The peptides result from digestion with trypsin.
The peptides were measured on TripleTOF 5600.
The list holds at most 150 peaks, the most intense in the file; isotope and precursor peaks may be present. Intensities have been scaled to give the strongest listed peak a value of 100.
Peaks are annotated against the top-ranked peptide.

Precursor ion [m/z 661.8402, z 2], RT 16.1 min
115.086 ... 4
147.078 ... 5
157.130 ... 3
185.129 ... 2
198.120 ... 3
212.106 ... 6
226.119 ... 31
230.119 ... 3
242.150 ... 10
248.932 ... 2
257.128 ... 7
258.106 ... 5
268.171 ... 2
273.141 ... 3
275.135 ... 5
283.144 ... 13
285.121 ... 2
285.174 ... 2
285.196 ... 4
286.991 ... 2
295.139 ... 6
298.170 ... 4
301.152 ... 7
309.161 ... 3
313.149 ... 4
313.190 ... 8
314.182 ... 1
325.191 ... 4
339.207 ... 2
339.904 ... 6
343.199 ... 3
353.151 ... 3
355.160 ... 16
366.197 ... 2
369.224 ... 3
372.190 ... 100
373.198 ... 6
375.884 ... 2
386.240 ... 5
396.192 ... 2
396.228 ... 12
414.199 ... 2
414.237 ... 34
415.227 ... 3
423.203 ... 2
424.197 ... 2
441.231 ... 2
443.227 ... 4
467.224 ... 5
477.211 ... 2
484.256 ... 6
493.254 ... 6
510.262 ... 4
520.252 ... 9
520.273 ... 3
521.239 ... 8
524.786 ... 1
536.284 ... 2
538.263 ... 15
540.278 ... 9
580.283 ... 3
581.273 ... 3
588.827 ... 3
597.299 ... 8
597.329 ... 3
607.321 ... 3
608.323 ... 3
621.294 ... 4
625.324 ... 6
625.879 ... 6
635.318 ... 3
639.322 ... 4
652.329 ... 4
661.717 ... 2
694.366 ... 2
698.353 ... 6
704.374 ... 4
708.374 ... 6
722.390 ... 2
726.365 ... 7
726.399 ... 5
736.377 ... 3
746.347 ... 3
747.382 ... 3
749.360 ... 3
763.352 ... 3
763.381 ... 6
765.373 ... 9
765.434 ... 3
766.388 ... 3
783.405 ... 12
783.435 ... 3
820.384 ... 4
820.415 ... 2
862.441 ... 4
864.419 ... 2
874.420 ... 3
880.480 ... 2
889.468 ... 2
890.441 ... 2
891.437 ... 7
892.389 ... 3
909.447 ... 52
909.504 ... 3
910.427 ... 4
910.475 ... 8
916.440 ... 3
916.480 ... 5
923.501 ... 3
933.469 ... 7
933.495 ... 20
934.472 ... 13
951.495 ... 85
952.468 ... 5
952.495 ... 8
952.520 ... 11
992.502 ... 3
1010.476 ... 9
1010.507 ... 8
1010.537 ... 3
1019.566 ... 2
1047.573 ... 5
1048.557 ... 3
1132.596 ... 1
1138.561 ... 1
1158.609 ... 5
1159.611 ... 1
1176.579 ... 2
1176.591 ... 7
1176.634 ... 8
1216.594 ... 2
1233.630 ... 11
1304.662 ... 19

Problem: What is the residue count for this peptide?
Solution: The peptide has 15 residues.

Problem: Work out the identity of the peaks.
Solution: y2 +GA = 147.08 | y3 +Q = 275.14 | y4 +P = 372.19 | y5 +A = 443.23 | y6 +P = 540.28 | y7 +G = 597.30 | y8 +T = 698.35 | y10 +PN = 909.45 | y11 +T = 1010.48 | y13 +GA = 1138.56 | b2 +AL = 185.13 | b3 +G = 242.15 | b4 +A = 313.19 | b5 +T = 414.24 | b7 +PN = 625.32 | b8 +T = 726.37 | b9 +G = 783.41 | b11 +PA = 951.50 | b12 +P = 1048.56 | b13 +Q = 1176.59 | b14 +G = 1233.63 | y3-H2O = 257.13 | y3-NH3 = 258.11 | y4-NH3 = 355.16 | y7-NH3 = 580.28 | y10-H2O = 891.44 | y11-H2O = 992.50 | b5-H2O = 396.23 | b7-H2O = 607.32 | b8-H2O = 708.37 | b9-NH3 = 766.39 | b10-H2O = 862.44 | b11-H2O = 933.47 | b11-NH3 = 934.47 | b13-H2O = 1158.61 | b14-NH3 = 1216.59 | a2 = 157.13 | a4 = 285.20 | a5 = 386.24 | a11 = 923.50 | internal-PN = 212.11 | internal-PQ = 226.12 | internal-PQG = 283.14 | internal-LGAT = 343.20 | internal-TPNT = 414.20 | internal-PNTGP = 467.22 | internal-PNTGPA = 538.26 | b11 M+1 = 952.50 | b13-H2O M+1 = 1159.61

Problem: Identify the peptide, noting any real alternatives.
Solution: ALGATPNTGPAPQGA
Confidence: high

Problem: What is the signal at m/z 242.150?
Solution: That peak, m/z 242.150, is b3: the first 3 residues (ALG), charge 1+.